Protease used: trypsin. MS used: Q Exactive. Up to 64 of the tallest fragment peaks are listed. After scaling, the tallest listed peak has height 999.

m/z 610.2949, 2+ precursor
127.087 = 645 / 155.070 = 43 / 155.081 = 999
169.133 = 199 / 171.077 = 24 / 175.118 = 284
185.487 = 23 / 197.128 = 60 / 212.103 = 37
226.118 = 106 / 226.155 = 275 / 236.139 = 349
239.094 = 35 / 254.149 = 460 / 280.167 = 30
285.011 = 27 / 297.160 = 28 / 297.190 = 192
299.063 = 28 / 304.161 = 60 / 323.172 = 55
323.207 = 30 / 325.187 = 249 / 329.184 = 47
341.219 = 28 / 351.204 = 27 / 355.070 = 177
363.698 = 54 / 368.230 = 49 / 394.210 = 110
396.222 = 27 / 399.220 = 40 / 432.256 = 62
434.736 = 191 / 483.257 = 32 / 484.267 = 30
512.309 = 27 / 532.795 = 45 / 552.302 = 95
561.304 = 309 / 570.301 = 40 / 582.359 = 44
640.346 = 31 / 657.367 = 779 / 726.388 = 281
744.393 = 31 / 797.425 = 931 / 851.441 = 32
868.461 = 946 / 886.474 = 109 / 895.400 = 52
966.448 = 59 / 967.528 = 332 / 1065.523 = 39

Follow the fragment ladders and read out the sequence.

The precursor is at m/z 610.2949, its charge is 2+, and its neutral mass is 1218.575 Da.

For the y series, read from the C-terminus and start from water plus a proton (19.018):
y1 175.118: +156.100 = R
y2 304.161: +129.043 = E
y3 432.256: +128.095 = K
y5 657.367: +225.111 = a gap, perhaps P + Q
y 895.400: +238.033 = unidentified residues
y 966.448: +71.048 = A
From the last y ion to the whole peptide (MH+): 253.13 = a gap, perhaps P + R

Reading the b ions from the N-terminus, with a proton (1.007) as the start:
b2 155.081: +154.074 = a gap, perhaps G + P
b3 254.149: +99.068 = V
b4 325.187: +71.038 = A
b5 396.222: +71.035 = A

Given the precursor mass, the b ion at 396.222 and the y ion at 657.367 break bonds that are 167.00 apart: S(+79.97)

From these steps alone: <154.074>VAAS[+79.9663]<225.111>KER.

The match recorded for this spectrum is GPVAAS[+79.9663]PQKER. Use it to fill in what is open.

GP weighs 154.074, for the gap of 154.074.
PQ weighs 225.111, for the gap of 225.111.
Whole peptide: calculated 1218.576 Da, measured 1218.575.

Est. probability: 99%
Annotated peaks: 155.081 -> b2+, 868.461 -> y8-H3PO4+, 797.425 -> y7-H3PO4+, 657.367 -> y5+, 127.087 -> a2+, 254.149 -> b3+, 236.139 -> b3-H2O+, 967.528 -> y9-H3PO4+, 561.304 -> p-H3PO4++, 175.118 -> y1+, 726.388 -> y6-H3PO4+, 226.155 -> a3+, 325.187 -> b4+, 169.133 -> PV-CO internal, 297.190 -> a4+, 434.736 -> y8-H3PO4++, 226.118 -> PQ internal, 432.256 -> y3+, 304.161 -> y2+, 197.128 -> PV internal, 966.448 -> y8+, 363.698 -> y6-H3PO4++, 895.400 -> y7+, 368.230 -> a5+, 329.184 -> y5++, 532.795 -> y10-H3PO4++, 399.220 -> y7-H3PO4++, 483.257 -> PQKE internal, 640.346 -> y5-NH3+, 484.267 -> y9-H3PO4++, 396.222 -> b5+